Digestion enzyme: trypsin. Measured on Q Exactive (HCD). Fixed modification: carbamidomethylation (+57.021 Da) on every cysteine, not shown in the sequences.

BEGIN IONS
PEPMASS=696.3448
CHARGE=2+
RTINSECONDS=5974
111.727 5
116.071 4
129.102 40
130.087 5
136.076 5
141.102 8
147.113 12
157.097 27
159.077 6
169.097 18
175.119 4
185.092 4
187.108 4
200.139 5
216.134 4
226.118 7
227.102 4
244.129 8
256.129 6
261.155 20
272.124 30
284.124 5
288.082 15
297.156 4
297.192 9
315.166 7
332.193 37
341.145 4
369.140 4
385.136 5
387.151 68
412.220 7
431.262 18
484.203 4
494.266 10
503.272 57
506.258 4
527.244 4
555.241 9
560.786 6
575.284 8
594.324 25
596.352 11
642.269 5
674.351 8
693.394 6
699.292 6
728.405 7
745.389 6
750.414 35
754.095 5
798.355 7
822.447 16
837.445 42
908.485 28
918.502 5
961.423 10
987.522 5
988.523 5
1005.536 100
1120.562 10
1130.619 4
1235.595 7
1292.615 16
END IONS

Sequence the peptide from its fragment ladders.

Precursor m/z = 696.3448, charge = 2+, neutral mass = 1390.675 Da.

With water plus a proton (19.018) as the starting point, the y ladder from the C-terminus reads:
y1 147.113: +128.095 = K
y2 261.155: +114.042 = N
y3 332.193: +71.038 = A
y4 431.262: +99.069 = V
y5 594.324: +163.062 = Y
y6 693.394: +99.070 = V
y7 750.414: +57.020 = G
y8 837.445: +87.031 = S
y9 908.485: +71.040 = A
y10 1005.536: +97.051 = P
y11 1120.562: +115.026 = D
y12 1235.595: +115.033 = D
y13 1292.615: +57.020 = G
Last y ion to whole peptide (MH+): 99.07 = V

b series, read from the N-terminus, beginning at a proton (1.007):
b(n) 157.097: +156.090 = a gap, perhaps R, or G + V
b(n) 272.124: +115.027 = D
b(n) 387.151: +115.027 = D
b(n) 484.203: +97.052 = P
b(n) 555.241: +71.038 = A
b(n) 642.269: +87.028 = S
b(n) 699.292: +57.023 = G
b(n) 798.355: +99.063 = V
b(n) 961.423: +163.068 = Y

This spectrum was matched to VGDDPASGVYVANK, which has a computed mass of 1390.673 Da.

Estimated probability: 0.99
Ion assignments: 129.102 a2, 130.087 y1-NH3, 136.076 Y immonium, 141.102 int PA-CO, 147.113 y1, 157.097 b2, 159.077 int AS, 169.097 int PA, 244.129 a3, 256.129 int PAS, 261.155 y2, 272.124 b3, 284.124 int DPA, 288.082 int GDD, 315.166 y3-NH3, 332.193 y3, 369.140 b4-H2O, 385.136 int GDDP, 387.151 b4, 412.220 int PASGV, 431.262 y4, 484.203 b5, 494.266 y10-H2O++, 503.272 y10++, 527.244 a6, 555.241 b6, 560.786 y11++, 575.284 int PASGVY, 594.324 y5, 642.269 b7, 693.394 y6, 699.292 b8, 750.414 y7, 798.355 b9, 837.445 y8, 908.485 y9, 961.423 b10, 987.522 y10-H2O, 988.523 y10-H2O iso1, 1005.536 y10, 1120.562 y11, 1235.595 y12, 1292.615 y13